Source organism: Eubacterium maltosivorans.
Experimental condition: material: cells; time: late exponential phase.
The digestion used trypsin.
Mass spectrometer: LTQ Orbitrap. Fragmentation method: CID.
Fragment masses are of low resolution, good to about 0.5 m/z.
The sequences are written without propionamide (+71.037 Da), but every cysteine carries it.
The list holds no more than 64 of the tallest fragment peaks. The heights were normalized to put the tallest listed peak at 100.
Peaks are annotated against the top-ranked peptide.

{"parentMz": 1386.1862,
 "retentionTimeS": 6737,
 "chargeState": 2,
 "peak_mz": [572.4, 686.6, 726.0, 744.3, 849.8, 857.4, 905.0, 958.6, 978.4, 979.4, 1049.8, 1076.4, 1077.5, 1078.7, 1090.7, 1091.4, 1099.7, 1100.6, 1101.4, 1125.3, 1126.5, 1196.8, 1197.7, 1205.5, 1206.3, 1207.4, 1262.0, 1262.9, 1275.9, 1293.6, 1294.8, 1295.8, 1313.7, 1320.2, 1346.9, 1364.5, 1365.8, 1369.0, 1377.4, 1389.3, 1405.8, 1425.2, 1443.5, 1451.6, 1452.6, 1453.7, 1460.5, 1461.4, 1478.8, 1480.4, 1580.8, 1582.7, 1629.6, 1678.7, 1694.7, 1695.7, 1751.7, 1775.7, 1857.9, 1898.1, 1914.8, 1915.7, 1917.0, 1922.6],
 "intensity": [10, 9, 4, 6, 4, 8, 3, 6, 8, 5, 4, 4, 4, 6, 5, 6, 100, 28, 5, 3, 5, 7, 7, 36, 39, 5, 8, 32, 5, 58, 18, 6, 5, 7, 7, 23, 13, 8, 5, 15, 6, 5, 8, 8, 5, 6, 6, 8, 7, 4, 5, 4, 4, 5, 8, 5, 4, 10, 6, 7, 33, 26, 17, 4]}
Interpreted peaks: 572.4 -> y_5, 978.4 -> y_8 +EYN, 1293.6 -> y_11 +PAF, 1364.5 -> y_12 +A, 1451.6 -> y_13 +S, 1580.8 -> y_14 +E, 1694.7 -> y_15 +N, 1857.9 -> y_16 +Y, 1914.8 -> y_17 +G, 1099.7 -> y_20^2 +GLI, 1205.5 -> y_22^2 +PD, 1262.0 -> y_23^2 +L, 744.3 -> b_7, 857.4 -> b_8 +I, 1077.5 -> b_10 +GY, 1478.8 -> b_14, 1775.7 -> b_17-18, 979.4 -> y_8+i, 1294.8 -> y_11+i, 1452.6 -> y_13+i, 1695.7 -> y_15+i, 1915.7 -> y_17+i
Hits:
1. TFLPDGLIGYNESAPAFEYNPEKAK (0.99)
Mods: none | Chemical formula: C128H187N29O40 | Bonds covered: 13 of 24 | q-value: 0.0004 | Order taken from the database: T1-F2, P4-D5, G6-L7, P15-F17, E18-N20, P21-K25